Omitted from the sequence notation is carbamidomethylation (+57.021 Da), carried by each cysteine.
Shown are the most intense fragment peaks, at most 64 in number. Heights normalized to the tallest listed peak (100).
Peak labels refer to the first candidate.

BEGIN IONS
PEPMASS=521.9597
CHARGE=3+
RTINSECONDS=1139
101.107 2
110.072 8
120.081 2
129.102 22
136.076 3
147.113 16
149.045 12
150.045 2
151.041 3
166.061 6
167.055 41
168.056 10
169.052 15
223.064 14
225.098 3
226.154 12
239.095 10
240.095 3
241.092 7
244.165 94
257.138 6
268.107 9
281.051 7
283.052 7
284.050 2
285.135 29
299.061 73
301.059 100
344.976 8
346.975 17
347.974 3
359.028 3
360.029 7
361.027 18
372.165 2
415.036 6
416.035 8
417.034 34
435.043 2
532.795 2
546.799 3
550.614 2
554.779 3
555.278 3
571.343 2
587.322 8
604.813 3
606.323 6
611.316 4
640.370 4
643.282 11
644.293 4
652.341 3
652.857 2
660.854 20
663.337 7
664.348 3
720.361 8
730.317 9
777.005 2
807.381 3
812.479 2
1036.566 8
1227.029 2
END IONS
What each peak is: y1 at 147.11, y2 at 244.17, y5 at 571.34, y11++ at 640.37, b2 at 285.14, b3 at 372.17, b9++ at 546.80, b11++ at 660.85, y1-H2O at 129.10, y2-H2O at 226.15, b11-NH3++ at 652.34, a2 at 257.14, Imm-K at 101.11, Imm-H at 110.07, Imm-F at 120.08
Peptide matches:
- FHSHKDKLVLDPK	99%
PTMs: none | Molecular formula: C72H114N20O19 | Calculated mass: 1562.8569 Da | Share of listed intensity explained: 30% | Bond coverage: 6 of 12 | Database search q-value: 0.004 | Organism: Mus musculus | Precursor neutral mass: 1562.857 Da

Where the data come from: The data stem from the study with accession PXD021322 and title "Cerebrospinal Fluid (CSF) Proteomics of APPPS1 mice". The sample under study is from Mus musculus. 5 µL CSF denatured in urea/thiourea, reduced with DTT, alkylated with IAA, digested with LysC and trypsin, desalted on C18 StageTips; label-free 270 min nanoLC on 50 cm PepMap C18, Q Exactive top-10 DDA, two technical replicates. Conditions of this sample: material: cerebrospinal fluid; time: adult. The protease used was trypsin. Acquisition details: instrument Q Exactive, fragmentation HCD.